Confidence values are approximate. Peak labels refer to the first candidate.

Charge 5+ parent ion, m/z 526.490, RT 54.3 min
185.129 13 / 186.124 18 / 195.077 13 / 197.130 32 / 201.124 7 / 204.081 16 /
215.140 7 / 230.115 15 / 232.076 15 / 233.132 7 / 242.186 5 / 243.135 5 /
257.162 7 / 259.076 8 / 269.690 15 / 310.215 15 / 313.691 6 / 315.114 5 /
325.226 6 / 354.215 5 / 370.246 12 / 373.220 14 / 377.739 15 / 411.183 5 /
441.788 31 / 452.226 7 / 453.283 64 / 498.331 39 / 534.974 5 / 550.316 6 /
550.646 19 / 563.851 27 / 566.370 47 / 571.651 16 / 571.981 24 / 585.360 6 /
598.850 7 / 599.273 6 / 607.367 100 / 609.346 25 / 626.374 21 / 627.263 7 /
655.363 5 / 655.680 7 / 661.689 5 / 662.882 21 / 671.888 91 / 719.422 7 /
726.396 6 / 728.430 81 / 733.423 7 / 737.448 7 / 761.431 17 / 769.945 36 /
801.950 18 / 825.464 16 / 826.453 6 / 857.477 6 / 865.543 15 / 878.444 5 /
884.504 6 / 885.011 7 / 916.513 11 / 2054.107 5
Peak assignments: 373.220 y_3, 626.374 y_5, 313.691 y_5(2+), 377.739 y_6(2+), 441.788 y_7(2+), 498.331 y_8(2+), 563.851 y_9(2+), 607.367 y_10(2+), 671.888 y_11(2+), 728.430 y_12(2+), 801.950 y_13(2+), 534.974 y_13(3+), 916.513 y_15(2+), 257.162 b_3, 354.215 b_4, 453.283 b_5, 566.370 b_6, 726.396 b_7, 609.346 y_5-NH3, 737.448 y_6-NH3, 865.543 y_7-NH3, 598.850 y_10-NH3(2+), 662.882 y_11-H2O(2+), 719.422 y_12-H2O(2+), 769.945 y_13-CH4SO(2+), 884.504 y_15-CH4SO(2+), 186.124 internal-GK, 197.130 internal-PV, 204.081 internal-C[Carbamidomethyl]A-CO, 215.140 internal-LE-CO, 230.115 internal-TQ, 232.076 internal-C[Carbamidomethyl]A, 242.186 internal-IK, 243.135 internal-LE, 310.215 internal-PVI, 325.226 internal-KPV, 885.011 y_15-CH4SO(2+) M+1
Assignment: AGKPVIC[Carbamidomethyl]ATQM[Oxidation]LESMIKKPRPTR
Match confidence: very strong
Monoisotopic mass: 2627.4074 Da
Share of listed intensity explained: 77%
Source protein: Pyruvate kinase PKM (PKM, P14618)
Protein's organism: Homo sapiens
Order not shown by the fragments: A1-K3, T9-Q10, P19-R20, P21-R23

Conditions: Species of origin: Homo sapiens. The sample: material: cultured colon cancer cells; method: Q Exactive LC-MS/MS. Digestion was done with trypsin. The fragments were produced by HCD.